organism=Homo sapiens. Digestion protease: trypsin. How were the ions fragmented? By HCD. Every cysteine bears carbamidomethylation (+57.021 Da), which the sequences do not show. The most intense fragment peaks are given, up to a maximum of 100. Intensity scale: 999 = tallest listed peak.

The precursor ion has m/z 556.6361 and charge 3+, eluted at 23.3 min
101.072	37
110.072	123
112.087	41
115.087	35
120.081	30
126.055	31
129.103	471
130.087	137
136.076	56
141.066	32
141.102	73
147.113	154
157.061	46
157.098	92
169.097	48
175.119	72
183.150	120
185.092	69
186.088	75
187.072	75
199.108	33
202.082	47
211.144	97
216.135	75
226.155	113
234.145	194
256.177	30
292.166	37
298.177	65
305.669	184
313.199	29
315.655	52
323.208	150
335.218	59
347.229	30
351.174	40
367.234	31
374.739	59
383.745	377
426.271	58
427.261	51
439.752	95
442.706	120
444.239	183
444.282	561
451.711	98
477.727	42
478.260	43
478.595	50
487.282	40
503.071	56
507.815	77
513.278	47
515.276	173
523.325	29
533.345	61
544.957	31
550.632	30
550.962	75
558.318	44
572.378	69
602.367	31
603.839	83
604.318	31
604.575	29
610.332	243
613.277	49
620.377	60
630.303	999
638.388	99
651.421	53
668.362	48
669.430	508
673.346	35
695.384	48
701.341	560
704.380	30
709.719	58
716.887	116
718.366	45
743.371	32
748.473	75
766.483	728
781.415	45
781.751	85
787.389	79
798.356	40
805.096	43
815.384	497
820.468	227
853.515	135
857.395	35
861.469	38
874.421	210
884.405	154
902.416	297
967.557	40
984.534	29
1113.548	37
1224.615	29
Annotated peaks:
  147.113 y1+
  234.145 y2+
  347.229 y3+
  444.282 y4+
  572.378 y5+
  669.430 y6+
  335.218 y6++
  766.483 y7+
  383.745 y7++
  853.515 y8+
  427.261 y8++
  967.557 y9+
  256.177 b2+
  313.199 b3+
  444.239 b4+
  515.276 b5+
  630.303 b6+
  315.655 b6++
  701.341 b7+
  351.174 b7++
  815.384 b8+
  902.416 b9+
  451.711 b9++
  1224.615 b12+
  129.103 y1-H2O+
  130.087 y1-NH3+
  216.135 y2-H2O+
  426.271 y4-H2O+
  651.421 y6-H2O+
  748.473 y7-H2O+
  374.739 y7-H2O++
  604.318 y12-NH3++
  613.277 b6-NH3+
  798.356 b8-NH3+
  884.405 b9-H2O+
  442.706 b9-H2O++
  487.282 a5+
  673.346 a7+
  787.389 a8+
  874.421 a9+
  550.632 precursor-H2O+++
  550.962 precursor-NH3+++
  157.098 int(VG)
  183.150 int(PL-CO)
  185.092 int(SP)
  186.088 int(AN)
  187.072 int(AD)
  202.082 int(NS)
  211.144 int(PL)
  226.155 int(PK)
  298.177 int(PLS)
  323.208 int(PPK)
  523.325 int(PKPLS)
  533.345 int(PPKPL)
  620.377 int(PPKPLS)
  112.087 immonium R-NH3
Proposed peptides:
- RVGMADANSPPKPLSK [0.99]
Mods: none; Error: +2.4 ppm; Cleavages seen: 14 of 15; Protein match: DNA (cytosine-5)-methyltransferase 1 (DNMT1, P26358); Position in protein: 119-134; Order taken from the database: R1-V2